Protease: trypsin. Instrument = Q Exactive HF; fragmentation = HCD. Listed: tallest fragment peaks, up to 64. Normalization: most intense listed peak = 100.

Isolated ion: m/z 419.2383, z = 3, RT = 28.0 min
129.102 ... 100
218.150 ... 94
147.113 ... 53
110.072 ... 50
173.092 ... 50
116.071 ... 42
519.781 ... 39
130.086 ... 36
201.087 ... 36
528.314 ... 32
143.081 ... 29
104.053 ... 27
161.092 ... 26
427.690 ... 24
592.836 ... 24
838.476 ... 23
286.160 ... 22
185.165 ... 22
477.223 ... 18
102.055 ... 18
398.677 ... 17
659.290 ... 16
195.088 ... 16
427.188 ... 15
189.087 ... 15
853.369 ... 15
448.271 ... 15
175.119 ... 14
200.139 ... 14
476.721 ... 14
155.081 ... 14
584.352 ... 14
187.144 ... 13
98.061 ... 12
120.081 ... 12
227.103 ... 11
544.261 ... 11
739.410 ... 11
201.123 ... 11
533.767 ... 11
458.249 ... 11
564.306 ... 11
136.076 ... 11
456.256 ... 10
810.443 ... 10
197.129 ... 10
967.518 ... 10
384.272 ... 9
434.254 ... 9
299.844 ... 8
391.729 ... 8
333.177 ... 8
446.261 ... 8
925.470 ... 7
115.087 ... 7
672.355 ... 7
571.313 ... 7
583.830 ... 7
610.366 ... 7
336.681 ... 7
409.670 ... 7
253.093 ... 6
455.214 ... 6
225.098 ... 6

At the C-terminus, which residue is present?
Lysine, written K.

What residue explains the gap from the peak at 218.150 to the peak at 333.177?
The distance between the peaks is 115.027, which fits the residue mass of aspartate (D), 115.027.

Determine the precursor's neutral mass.
The expression (m/z − 1.00728) × 3 evaluates to 1254.693 Da.

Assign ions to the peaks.
147.113 → y1 +K
218.150 → y2 +A
333.177 → y3 +D
446.261 → y4 +L
672.355 → y6 +PE
336.681 → y6++
528.314 → y9++ +VRK
592.836 → y10++ +E
201.087 → b2 +AE
456.256 → b4 +VR
584.352 → b5 +K
810.443 → b7 +PE
519.781 → b9++ +LD
129.102 → y1-H2O
130.086 → y1-NH3
200.139 → y2-H2O
201.123 → y2-NH3
583.830 → y10-H2O++
173.092 → a2
384.272 → int. VRK
455.214 → int. PELD
102.055 → immonium E

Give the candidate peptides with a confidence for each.
* AEVRKPELDAK [0.99]

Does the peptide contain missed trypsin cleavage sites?
1 missed: after R4.

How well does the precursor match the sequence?
The calculated value is m/z 419.2383, and the resulting error is -0.1 ppm.